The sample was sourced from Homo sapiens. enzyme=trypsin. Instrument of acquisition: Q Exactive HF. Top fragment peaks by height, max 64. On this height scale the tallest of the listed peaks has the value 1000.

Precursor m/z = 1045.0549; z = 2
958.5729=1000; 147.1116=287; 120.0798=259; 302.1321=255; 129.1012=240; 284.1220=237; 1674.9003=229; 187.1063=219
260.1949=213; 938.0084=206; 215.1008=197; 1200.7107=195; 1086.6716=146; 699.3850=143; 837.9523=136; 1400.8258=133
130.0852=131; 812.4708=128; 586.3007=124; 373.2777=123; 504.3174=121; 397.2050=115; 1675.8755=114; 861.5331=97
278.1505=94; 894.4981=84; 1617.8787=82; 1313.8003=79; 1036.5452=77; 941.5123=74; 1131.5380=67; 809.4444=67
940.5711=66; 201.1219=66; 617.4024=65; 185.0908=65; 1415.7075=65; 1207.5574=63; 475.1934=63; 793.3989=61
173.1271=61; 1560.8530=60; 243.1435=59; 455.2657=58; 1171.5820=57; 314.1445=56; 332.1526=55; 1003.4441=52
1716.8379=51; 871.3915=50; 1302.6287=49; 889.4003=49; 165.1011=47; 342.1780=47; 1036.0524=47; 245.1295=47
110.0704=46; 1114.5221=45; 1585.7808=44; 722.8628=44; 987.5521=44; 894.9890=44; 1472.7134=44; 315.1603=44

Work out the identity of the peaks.
- immonium F, 120.0798
- y1-H2O, 129.1012
- y1-NH3, 130.0852
- y1, 147.1116
- int(SL-CO), 173.1271
- a2, 187.1063
- int(SL), 201.1219
- b2, 215.1008
- int(NK), 243.1435
- int(LM), 245.1295
- y2, 260.1949
- b3-H2O, 284.1220
- b3, 302.1321
- int(PPF), 342.1780
- y3, 373.2777
- b4-H2O, 397.2050
- int(PPFL), 455.2657
- int(C(cam)SLN), 475.1934
- y4, 504.3174
- int(PPFLM), 586.3007
- y5, 617.4024
- int(PPFLML), 699.3850
- b15++, 793.3989
- y14++, 809.4444
- y15++, 837.9523
- y7, 861.5331
- b9-H2O, 871.3915
- b9, 889.4003
- y16++, 894.4981
- y17++, 938.0084
- y8, 958.5729
- y18++, 987.5521
- b10, 1003.4441
- precursor-H2O++, 1036.0524
- precursor-NH3++, 1036.5452
- y9, 1086.6716
- b11-NH3, 1114.5221
- b11, 1131.5380
- y10, 1200.7107
- y11, 1313.8003
- y12, 1400.8258
- b14, 1472.7134
- y13, 1560.8530
- b15, 1585.7808
- y14, 1617.8787
- y15, 1674.9003
- b16, 1716.8379

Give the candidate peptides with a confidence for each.
DVSLGGC(cam)SLNKPPFLMLLK
Confidence in the match: 90%
Next best: none

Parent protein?
Laminin subunit alpha-3 (LAMA3, Q16787), residues 2921 to 2939.